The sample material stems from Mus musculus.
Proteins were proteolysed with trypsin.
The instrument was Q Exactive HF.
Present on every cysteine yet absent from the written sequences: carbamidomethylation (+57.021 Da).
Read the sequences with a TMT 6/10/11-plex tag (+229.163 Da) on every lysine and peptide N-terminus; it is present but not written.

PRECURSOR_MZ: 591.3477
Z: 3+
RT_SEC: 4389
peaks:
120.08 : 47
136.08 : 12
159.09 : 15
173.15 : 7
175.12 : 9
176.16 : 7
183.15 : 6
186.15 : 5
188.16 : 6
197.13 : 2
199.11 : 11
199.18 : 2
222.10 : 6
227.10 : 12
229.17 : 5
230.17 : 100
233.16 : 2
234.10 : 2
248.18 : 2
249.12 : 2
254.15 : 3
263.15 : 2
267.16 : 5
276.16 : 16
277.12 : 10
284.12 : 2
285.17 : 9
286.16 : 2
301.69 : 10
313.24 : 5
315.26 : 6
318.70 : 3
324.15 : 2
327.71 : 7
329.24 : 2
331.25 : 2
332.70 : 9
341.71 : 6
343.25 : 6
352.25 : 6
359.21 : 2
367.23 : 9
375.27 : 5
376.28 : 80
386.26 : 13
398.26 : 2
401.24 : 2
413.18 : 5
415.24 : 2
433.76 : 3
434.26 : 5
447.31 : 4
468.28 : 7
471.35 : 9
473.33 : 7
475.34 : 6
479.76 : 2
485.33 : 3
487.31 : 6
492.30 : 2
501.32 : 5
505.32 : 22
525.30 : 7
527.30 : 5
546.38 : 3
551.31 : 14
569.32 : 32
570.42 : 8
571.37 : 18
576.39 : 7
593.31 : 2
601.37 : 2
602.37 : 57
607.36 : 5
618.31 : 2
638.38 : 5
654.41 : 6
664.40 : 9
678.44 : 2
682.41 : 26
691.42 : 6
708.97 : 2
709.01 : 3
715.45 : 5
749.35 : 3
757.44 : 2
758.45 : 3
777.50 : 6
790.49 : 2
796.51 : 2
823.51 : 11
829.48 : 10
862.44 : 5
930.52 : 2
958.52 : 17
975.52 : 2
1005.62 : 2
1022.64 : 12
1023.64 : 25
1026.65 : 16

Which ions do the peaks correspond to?
376.28 -> y1 | 505.32 -> y2 | 602.37 -> y3 | 301.69 -> y3++ | 715.45 -> y4 | 367.23 -> b1 | 468.28 -> b2 | 569.32 -> b3 | 285.17 -> b3++ | 682.41 -> b4 | 341.71 -> b4++ | 829.48 -> b5 | 415.24 -> b5++ | 958.52 -> b6 | 479.76 -> b6++ | 487.31 -> y2-H2O | 796.51 -> y5-H2O | 551.31 -> b3-H2O | 276.16 -> b3-H2O++ | 664.40 -> b4-H2O | 332.70 -> b4-H2O++ | 654.41 -> a4 | 930.52 -> a6 | 199.11 -> internal PE-CO | 227.10 -> internal PE | 249.12 -> internal FE-CO | 277.12 -> internal FE | 120.08 -> imm. F | 230.17 -> whole tag

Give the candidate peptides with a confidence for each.
HTTIFEVLPEK, high, 99%